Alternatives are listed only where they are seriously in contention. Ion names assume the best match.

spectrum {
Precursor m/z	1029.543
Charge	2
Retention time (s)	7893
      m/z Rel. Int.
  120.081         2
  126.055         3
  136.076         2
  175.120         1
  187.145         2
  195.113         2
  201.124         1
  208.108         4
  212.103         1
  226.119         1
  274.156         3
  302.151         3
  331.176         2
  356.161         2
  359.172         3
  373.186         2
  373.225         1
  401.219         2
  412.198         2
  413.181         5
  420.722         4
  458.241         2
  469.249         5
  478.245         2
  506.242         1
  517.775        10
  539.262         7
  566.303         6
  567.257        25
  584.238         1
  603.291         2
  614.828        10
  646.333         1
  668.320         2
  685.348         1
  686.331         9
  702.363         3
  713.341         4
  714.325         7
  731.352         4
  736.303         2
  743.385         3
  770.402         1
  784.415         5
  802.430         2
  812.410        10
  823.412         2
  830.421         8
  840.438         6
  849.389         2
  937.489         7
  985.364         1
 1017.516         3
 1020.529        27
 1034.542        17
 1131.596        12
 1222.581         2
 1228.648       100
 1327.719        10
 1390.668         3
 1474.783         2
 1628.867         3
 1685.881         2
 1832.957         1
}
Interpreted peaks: 175.120 [y1+] | 646.333 [y6+] | 743.385 [y7+] | 840.438 [y8+] | 937.489 [y9+] | 1034.542 [y10+] | 517.775 [y10++] | 1131.596 [y11+] | 566.303 [y11++] | 1228.648 [y12+] | 614.828 [y12++] | 1327.719 [y13+] | 1474.783 [y14+] | 1628.867 [y16+] | 1685.881 [y17+] | 1832.957 [y18+] | 226.119 [b2+] | 373.186 [b3+] | 731.352 [b7+] | 830.421 [b8+] | 823.412 [y8-NH3+] | 1017.516 [y10-NH3+] | 208.108 [b2-H2O+] | 356.161 [b3-NH3+] | 412.198 [b4-H2O+] | 413.181 [b4-NH3+] | 567.257 [b6-NH3+] | 713.341 [b7-H2O+] | 714.325 [b7-NH3+] | 812.410 [b8-H2O+] | 802.430 [a8+] | 1020.529 [precursor-H2O++] | 195.113 [PP internal] | 212.103 [GPG internal] | 302.151 [PFG internal] | 359.172 [FGPG internal] | 401.219 [PGFV internal] | 603.291 [PFGPGF internal] | 120.081 [imm(F)] | 136.076 [imm(Y)]
Assignment: QPFGPGFVPPPPPPPYGPGR
Confidence: strong, 90%
Close rivals: none
Modifications: none
Molecular formula: C101H140N24O23
Theoretical neutral mass: 2057.0523 Da
Explained intensity: 83%
Taxon: Homo sapiens
Measured neutral mass: 2057.071 Da

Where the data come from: The sample was sourced from Homo sapiens. The sample: material: stimulated saliva; extract: LysC and trypsin digest; method: nano-LC C18 reversed phase, Q Exactive HF, top12 DDA HCD. The technique used to fragment the peptides was HCD.